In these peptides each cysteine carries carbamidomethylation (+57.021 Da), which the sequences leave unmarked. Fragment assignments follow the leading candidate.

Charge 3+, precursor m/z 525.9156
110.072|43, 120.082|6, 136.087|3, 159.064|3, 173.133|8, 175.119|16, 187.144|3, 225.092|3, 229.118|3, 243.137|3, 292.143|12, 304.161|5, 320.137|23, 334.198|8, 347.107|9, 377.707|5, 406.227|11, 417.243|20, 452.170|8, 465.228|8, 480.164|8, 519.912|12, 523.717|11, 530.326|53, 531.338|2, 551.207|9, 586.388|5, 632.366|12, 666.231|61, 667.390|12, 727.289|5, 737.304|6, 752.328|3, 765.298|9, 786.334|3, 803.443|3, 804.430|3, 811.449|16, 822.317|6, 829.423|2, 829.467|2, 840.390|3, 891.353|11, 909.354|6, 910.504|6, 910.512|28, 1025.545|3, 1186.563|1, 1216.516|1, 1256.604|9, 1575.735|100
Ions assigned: 175.12 = y1 +R | 304.16 = y2 +E | 417.24 = y3 +L | 530.33 = y4 +L | 667.39 = y5 +H | 334.20 = y5 2+ | 377.71 = y6 2+ +S | 811.45 = y7 +G | 406.23 = y7 2+ | 910.51 = y8 +V | 1025.55 = y9 +D | 1256.60 = y11 +CA | 465.23 = y12 3+ +H | 320.14 = b3 +(-17.03)-QAH | 480.16 = b4 +C | 551.21 = b5 +A | 666.23 = b6 +D | 765.30 = b7 +V | 822.32 = b8 +G | 909.35 = b9 +S | 523.72 = b10 2+ +H | 891.35 = b9-H2O | 292.14 = a3 | 452.17 = a4 | 737.30 = a7 | 519.91 = precursor-H2O 3+ | 1575.74 = precursor | 110.07 = imm H
Top hit: (-17.03)-QAHCADVGSHLLER (prob. 99%)
Mods: cyclisation to pyroglutamate on the N-terminus
Chemical formula: C65H102N22O22S
Theoretical neutral mass: 1574.7260 Da
Matched intensity: 85%
Backbone bonds with an ion: 12 of 13
Taxon: Cicer arietinum

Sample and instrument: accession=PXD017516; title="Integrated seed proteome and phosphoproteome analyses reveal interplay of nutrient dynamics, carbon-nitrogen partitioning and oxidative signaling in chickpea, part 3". Taxonomy: Cicer arietinum. Enzymatic digestion was performed using trypsin. Acquisition was done on TripleTOF 6600.